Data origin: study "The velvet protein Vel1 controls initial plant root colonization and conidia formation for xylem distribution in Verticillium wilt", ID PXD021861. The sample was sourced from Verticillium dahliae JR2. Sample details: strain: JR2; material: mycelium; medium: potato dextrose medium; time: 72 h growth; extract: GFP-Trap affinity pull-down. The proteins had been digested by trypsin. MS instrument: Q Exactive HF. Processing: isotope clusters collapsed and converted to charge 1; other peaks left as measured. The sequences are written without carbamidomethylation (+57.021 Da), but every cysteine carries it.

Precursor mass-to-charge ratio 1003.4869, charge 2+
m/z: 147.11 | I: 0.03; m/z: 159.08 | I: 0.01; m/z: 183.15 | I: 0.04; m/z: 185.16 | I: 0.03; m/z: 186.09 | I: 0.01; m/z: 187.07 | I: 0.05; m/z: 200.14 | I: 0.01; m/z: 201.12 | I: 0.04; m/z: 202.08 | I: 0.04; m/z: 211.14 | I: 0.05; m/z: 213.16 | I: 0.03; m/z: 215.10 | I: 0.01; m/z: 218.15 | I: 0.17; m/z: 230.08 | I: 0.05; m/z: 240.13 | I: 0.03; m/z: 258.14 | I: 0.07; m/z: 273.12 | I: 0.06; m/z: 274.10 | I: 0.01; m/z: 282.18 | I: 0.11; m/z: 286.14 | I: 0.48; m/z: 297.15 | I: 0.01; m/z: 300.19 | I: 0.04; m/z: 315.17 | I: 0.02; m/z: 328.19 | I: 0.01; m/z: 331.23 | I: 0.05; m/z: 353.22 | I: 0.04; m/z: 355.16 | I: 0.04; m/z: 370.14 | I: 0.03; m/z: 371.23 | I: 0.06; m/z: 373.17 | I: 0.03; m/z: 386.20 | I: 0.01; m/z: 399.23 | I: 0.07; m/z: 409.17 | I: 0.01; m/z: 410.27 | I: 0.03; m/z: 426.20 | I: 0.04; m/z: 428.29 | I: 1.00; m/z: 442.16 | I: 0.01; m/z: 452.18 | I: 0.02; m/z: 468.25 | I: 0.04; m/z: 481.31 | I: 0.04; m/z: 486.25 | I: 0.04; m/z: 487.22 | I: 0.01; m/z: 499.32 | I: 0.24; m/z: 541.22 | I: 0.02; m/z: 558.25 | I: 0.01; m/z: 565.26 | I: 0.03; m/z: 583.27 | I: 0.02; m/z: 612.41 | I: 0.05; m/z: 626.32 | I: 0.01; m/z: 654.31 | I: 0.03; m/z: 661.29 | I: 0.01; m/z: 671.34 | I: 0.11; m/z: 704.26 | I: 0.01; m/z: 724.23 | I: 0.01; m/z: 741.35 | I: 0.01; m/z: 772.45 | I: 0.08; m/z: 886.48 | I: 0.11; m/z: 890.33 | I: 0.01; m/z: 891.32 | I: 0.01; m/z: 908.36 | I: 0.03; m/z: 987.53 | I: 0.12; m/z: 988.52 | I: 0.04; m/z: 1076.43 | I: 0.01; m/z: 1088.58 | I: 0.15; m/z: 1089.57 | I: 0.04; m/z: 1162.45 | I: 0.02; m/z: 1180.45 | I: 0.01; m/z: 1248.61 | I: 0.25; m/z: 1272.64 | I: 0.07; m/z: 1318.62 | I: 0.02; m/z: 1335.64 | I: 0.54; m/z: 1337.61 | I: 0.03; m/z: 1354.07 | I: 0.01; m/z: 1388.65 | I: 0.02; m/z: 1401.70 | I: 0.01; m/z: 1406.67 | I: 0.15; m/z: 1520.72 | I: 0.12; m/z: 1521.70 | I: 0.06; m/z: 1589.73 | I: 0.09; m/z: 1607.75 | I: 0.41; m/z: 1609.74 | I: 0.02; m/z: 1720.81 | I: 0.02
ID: ADVISNASCTTNCLAPLAK (firm, 99%)
Elemental formula: C82H140N24O30S2
Error: -0.8 ppm
Share of listed intensity explained: 86%
Bonds covered: 17 of 18
Precursor neutral mass: 2004.959 Da
Order not shown by the fragments: A1-D2
Annotated peaks:
| m/z | ion |
|---|---|
| 428.29 | y4 |
| 1335.64 | y12 |
| 286.14 | b3 |
| 1607.75 | y15 |
| 1248.61 | y11 |
| 499.32 | y5 |
| 218.15 | y2 |
| 1406.67 | y13 |
| 1088.58 | y10 |
| 987.53 | y9 |
| 1520.72 | y14 |
| 671.34 | b7 |
| 282.18 | internal LAP |
| 886.48 | y8 |
| 1589.73 | y15-H2O |
| 772.45 | y7 |
| 399.23 | b4 |
| 258.14 | a3 |
| 371.23 | a4 |
| 273.12 | internal SNA |
| 211.14 | internal PL |
| 187.07 | b2 |
| 331.23 | y3 |
| 612.41 | y6 |
| 183.15 | internal PL-CO |
| 202.08 | internal SN |
| 353.22 | internal APLA |
| 486.25 | b5 |
| 201.12 | y2-NH3 |
| 468.25 | b5-H2O |
| 300.19 | internal VIS |
| 185.16 | internal VI-CO |
| 654.31 | b7-NH3 |
| 147.11 | y1 |
| 410.27 | y4-H2O |
| 213.16 | internal VI |
| 583.27 | b6-NH3 |
| 1318.62 | y12-NH3 |
| 315.17 | internal ISN |
| 200.14 | y2-H2O |
| 386.20 | internal ISNA |
| 215.10 | internal DV |
| 159.08 | a2 |
| 741.35 | b8-NH3 |
| 297.15 | internal ISN-H2O |
| 328.19 | internal DVI |
| 186.09 | internal NA |